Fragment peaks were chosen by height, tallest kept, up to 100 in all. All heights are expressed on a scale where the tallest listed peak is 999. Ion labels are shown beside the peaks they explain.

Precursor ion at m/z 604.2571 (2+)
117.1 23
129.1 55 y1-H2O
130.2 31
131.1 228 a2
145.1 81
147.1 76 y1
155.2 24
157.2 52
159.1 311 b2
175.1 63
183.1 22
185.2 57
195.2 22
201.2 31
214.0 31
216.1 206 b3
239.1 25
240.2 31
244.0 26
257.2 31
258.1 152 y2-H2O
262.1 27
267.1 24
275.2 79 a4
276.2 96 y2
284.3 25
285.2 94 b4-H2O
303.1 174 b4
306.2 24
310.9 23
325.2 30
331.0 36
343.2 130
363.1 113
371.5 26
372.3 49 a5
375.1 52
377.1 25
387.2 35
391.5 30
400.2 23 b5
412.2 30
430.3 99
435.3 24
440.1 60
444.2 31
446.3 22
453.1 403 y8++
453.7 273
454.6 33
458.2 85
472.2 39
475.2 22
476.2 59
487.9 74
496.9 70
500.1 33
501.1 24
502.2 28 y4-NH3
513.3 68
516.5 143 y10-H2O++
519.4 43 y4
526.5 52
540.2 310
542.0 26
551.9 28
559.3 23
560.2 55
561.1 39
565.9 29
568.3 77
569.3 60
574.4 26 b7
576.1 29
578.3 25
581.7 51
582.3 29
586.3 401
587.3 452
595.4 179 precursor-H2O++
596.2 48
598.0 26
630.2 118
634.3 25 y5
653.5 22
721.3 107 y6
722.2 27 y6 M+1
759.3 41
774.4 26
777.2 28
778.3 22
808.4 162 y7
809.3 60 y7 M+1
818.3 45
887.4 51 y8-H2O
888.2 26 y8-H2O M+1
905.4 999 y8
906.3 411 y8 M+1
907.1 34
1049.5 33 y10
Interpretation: SAGSPSSDQDEK [very high]
PTMs: none
Calculated monoisotopic mass: 1206.5000 Da
Error: -0.3 ppm
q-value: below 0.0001
Protein match: Protein PRRC2C (Prrc2c, Q3TLH4)
Protein's organism: Mus musculus
Precursor neutral mass: 1206.500 Da

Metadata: Sample species: Mus musculus. Recorded for this sample: material: foetal testis; time: embryonic day 16.5; genotype: wild type; treatment: benzonase; extract: anti-HA immunoprecipitation. The proteins were cleaved with trypsin. Data were collected with HCD fragmentation on Orbitrap Fusion Lumos. Low-resolution MS/MS; allow 0.5 m/z on fragment masses.